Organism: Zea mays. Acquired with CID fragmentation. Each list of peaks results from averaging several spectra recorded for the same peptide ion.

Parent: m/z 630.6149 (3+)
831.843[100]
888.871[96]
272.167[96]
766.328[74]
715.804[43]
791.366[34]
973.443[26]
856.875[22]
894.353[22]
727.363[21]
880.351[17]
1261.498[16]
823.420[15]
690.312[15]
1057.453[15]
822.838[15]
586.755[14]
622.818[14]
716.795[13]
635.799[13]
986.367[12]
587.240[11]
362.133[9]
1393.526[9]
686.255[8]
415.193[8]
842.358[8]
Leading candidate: INMTC[+57.0215]VNHETGM[+15.9949]VDPR
Probability: 0.99
Could also be: none
Modified residues: carbamidomethylation on C5 and oxidation on M12
Share of listed intensity explained: 76%
What each peak is:
831.843[100] [y14++]
888.871[96] [y15++]
272.167[96] [y2+]
766.328[74] [y13++]
715.804[43] [y12++]
791.366[34] [y7+]
973.443[26] [none]
856.875[22] [y15-CH4SO++]
894.353[22] [none]
727.363[21] [y7-CH4SO+]
880.351[17] [y15-NH3++]
1261.498[16] [none]
823.420[15] [none]
690.312[15] [y6+]
1057.453[15] [y9+]
822.838[15] [y14-H2O++]
586.755[14] [none]
622.818[14] [none]
716.795[13] [none]
635.799[13] [y11++]
986.367[12] [none]
587.240[11] [none]
362.133[9] [int(M[+15.9949]VD)]
1393.526[9] [none]
686.255[8] [none]
415.193[8] [none]
842.358[8] [none]